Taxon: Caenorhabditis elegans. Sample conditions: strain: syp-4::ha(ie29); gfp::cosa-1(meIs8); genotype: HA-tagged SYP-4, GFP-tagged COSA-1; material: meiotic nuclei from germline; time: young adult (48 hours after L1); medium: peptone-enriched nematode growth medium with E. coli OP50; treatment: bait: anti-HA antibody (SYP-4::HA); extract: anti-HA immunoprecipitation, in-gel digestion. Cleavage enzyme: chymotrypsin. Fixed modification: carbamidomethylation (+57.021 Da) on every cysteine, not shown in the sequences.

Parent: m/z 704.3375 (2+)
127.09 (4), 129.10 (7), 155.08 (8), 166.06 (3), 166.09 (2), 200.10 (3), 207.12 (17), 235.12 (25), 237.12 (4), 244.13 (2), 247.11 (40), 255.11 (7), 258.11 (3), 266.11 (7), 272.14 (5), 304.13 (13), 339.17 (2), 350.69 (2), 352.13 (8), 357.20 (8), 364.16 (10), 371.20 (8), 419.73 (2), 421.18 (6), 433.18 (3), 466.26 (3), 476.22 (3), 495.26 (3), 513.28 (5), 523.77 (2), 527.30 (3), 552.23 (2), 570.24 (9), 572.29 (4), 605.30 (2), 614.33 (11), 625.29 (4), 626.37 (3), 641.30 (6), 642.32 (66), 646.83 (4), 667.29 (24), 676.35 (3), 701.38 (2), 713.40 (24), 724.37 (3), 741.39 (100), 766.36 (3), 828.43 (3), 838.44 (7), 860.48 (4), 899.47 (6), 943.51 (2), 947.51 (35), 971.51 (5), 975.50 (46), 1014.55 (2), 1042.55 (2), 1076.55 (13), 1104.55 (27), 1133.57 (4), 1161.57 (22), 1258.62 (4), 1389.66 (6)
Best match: DRIQEVPHEGPM, 99%
Modifications: none; Elemental formula: C59H94N18O20S; Mass error: -0.6 ppm; Backbone bonds with an ion: 10 of 11
Annotation:
127.09 4 internal GP-CO
129.10 7 unknown
155.08 8 internal GP
166.06 3 unknown
166.09 2 unknown
200.10 3 unknown
207.12 17 internal PH-CO
235.12 25 internal PH
237.12 4 unknown
244.13 2 unknown
247.11 40 y2
255.11 7 b2-NH3
258.11 3 internal QE
266.11 7 unknown
272.14 5 b2
304.13 13 y3
339.17 2 unknown
350.69 2 unknown
352.13 8 unknown
357.20 8 unknown
364.16 10 internal PHE
371.20 8 b6^2
419.73 2 b7^2
421.18 6 internal PHEG
433.18 3 y4
466.26 3 unknown
476.22 3 unknown
495.26 3 b4-H2O
513.28 5 b4
523.77 2 unknown
527.30 3 internal RIQE
552.23 2 y5-H2O
570.24 9 y5
572.29 4 b10-H2O^2
605.30 2 unknown
614.33 11 a5
625.29 4 b5-NH3
626.37 3 unknown
641.30 6 unknown
642.32 66 b5
646.83 4 y11^2
667.29 24 y6
676.35 3 unknown
701.38 2 unknown
713.40 24 a6
724.37 3 b6-NH3
741.39 100 b6
766.36 3 y7
828.43 3 unknown
838.44 7 b7
860.48 4 unknown
899.47 6 unknown
943.51 2 unknown
947.51 35 a8
971.51 5 unknown
975.50 46 b8
1014.55 2 unknown
1042.55 2 unknown
1076.55 13 a9
1104.55 27 b9
1133.57 4 a10
1161.57 22 b10
1258.62 4 b11
1389.66 6 unknown